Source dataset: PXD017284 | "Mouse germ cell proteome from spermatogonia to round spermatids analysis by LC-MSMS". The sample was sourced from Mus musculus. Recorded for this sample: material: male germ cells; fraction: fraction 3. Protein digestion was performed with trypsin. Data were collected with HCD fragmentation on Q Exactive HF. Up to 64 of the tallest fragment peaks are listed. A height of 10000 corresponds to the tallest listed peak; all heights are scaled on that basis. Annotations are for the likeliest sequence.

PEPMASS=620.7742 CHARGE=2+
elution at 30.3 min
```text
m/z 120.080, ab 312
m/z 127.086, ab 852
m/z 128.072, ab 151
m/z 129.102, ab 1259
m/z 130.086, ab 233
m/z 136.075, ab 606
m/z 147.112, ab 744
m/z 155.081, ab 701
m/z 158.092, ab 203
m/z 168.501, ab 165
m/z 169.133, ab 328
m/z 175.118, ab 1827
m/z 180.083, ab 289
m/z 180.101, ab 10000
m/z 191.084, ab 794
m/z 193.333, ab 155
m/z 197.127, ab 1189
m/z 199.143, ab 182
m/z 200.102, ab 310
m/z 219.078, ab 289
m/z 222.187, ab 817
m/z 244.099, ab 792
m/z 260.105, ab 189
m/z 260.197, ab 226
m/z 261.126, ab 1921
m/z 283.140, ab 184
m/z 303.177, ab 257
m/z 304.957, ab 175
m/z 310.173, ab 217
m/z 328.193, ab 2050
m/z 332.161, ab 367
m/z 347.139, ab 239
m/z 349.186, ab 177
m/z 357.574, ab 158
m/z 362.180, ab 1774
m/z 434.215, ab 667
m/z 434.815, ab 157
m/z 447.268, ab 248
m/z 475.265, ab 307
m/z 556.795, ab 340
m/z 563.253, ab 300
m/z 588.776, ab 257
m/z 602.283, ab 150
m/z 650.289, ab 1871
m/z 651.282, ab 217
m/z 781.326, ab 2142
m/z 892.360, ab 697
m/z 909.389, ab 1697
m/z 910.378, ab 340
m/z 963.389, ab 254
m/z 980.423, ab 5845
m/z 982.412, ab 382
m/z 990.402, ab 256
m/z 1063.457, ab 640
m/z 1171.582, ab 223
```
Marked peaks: y1 at 175.118, y2 at 303.177, y3 at 434.215, y4 at 563.253, y5 at 650.289, y6 at 781.326, y7 at 909.389, y8 at 980.423, b2 at 261.126, b3 at 332.161, y1-17 at 158.092, y7-17 at 892.360, y8-17 at 963.389, y9-64 at 1063.457, b2-64 at 197.127, prec-64(2+) at 588.776, int. M(ox)AQ at 347.139
Call: IM(ox)AQMSEMQR [near certain]
Molecular formula: C48H85N15O17S3 | Theoretical neutral mass: 1239.5410 Da | Protein's organism: Mus musculus